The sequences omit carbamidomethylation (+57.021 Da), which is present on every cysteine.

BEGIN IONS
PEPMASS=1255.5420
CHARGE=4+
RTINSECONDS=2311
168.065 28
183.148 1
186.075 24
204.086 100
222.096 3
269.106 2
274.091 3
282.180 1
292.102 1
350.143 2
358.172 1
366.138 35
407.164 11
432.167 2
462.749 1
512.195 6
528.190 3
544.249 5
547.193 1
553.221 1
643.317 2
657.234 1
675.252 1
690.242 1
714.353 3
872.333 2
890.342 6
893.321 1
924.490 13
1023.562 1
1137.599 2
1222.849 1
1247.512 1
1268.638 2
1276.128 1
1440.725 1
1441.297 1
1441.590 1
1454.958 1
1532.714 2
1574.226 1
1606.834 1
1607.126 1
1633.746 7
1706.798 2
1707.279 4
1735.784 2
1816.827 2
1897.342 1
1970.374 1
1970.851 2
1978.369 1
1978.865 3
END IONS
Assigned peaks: none made
Suggested sequence: unknown

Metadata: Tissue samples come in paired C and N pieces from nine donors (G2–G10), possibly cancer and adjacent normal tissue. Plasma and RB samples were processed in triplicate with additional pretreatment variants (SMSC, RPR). Proteolysis was carried out with trypsin. Fragmentation was done with HCD.